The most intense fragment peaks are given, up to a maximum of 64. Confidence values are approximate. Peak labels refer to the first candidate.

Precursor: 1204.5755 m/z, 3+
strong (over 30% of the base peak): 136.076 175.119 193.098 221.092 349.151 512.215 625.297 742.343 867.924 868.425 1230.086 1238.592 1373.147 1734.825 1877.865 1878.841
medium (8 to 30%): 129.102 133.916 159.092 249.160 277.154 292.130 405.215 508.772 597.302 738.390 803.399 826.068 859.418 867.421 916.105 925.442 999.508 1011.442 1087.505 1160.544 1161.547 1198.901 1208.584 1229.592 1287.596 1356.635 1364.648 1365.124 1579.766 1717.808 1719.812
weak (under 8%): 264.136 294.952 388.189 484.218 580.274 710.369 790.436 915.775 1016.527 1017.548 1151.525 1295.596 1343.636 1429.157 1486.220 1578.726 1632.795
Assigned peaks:
175.12: y1
790.44: y6
1016.53: y8
508.77: y8 2+
710.37: y12 2+
803.40: y13 2+
1734.83: y14
867.92: y14 2+
925.44: y15 2+
1238.59: y19 2+
1373.15: y22 2+
221.09: b2
349.15: b3
512.22: b4
625.30: b5
738.39: b6
867.42: b7
1877.87: b15
999.51: y8-NH3
1717.81: y14-NH3
859.42: y14-NH3 2+
1229.59: y19-H2O 2+
1230.09: y19-NH3 2+
1287.60: y20-NH3 2+
1364.65: y22-NH3 2+
1429.16: y23-NH3 2+
193.10: a2
484.22: a4
597.30: a5
1198.90: parent-NH3 3+
249.16: int YL-CO
264.14: int YQ-CO
277.15: int YL
292.13: int YQ
405.22: int QYL
136.08: Imm-Y
159.09: Imm-W
868.43: y14 2+ isotope
Likeliest peptide: GYQYLLEPGDFRHWN(+0.98)EWGAFQPQ(+0.98)MQSLRR
Confidence: leaning, 80%
Other possibilities: GYQYLLEPGDFRHWN(+0.98)EWGAFQPQMQ(+0.98)SLRR, doubtful, 20%
The fragments leave the site open.
Protein: Beta-crystallin B1 (CRYBB1, P53674) | Observed mass: 3610.705 Da

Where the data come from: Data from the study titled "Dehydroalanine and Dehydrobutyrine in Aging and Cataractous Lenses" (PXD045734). The sample originates from Homo sapiens. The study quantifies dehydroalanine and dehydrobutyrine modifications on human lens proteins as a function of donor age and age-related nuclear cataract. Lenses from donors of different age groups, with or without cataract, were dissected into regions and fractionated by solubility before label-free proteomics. Conditions of this sample: material: lens fiber cells; extract: urea-insoluble fraction; lens region: inner nucleus. For digestion, trypsin was used. Fragmentation: HCD; instrument: Q Exactive.